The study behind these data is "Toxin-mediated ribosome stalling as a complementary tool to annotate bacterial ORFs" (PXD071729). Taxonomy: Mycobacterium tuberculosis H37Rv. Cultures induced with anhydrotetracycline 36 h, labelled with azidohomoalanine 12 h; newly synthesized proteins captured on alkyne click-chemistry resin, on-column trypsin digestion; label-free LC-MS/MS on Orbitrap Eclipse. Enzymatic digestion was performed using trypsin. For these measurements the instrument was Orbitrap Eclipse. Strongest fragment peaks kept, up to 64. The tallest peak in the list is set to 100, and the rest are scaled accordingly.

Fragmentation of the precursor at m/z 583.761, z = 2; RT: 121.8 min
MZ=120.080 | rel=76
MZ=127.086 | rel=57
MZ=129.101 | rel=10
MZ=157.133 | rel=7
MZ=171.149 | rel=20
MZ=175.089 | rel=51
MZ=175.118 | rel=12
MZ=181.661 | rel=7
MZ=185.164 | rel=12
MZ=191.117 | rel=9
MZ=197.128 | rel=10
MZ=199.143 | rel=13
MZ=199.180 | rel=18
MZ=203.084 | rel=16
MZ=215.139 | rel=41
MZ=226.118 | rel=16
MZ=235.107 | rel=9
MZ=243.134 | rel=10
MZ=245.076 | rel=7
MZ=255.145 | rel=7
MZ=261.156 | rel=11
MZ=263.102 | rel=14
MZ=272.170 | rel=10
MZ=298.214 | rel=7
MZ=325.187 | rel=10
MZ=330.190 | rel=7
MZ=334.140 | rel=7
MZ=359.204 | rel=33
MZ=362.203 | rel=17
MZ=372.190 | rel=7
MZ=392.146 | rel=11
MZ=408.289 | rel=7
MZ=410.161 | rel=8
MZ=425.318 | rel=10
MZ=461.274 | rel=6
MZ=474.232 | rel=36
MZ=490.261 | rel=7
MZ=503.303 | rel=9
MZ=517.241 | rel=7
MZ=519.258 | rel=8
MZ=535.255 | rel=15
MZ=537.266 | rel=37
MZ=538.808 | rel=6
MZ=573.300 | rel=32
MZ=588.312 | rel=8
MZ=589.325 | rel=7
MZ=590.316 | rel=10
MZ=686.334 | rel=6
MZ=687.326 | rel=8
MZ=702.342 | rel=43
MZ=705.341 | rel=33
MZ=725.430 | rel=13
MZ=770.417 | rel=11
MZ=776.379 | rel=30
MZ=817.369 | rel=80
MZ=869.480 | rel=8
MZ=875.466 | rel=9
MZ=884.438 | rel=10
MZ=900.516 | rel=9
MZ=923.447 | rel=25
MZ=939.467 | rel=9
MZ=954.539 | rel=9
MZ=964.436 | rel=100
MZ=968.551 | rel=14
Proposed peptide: AMFDEVDSPR (confidence 99%)
PTMs: none; Theoretical neutral mass: 1165.5074 Da; Backbone bonds with an ion: 8 of 9; Source protein: Cyclopropane mycolic acid synthase 2 (cmaA2, P9WPB5); Protein positions: 113-122; Observed mass: 1165.507 Da
Fragment ions: 120.08 is imm(F) | 175.09 is a2 | 175.12 is y1 | 203.08 is b2 | 235.11 is int FD-CO | 245.08 is int DE | 255.15 is y2-NH3 | 263.10 is int FD | 272.17 is y2 | 359.20 is y3 | 392.15 is int FDE | 474.23 is y4 | 573.30 is y5 | 702.34 is y6 | 817.37 is y7 | 964.44 is y8
Probable second peptide in the scan: ELFADEVTNK/2 at m/z 583.29, with 243.13 is b2 | 261.16 is y2 | 362.20 is y3 | 461.27 is y4 | 590.32 is y5 | 705.34 is y6 | 776.38 is y7 | 923.45 is y8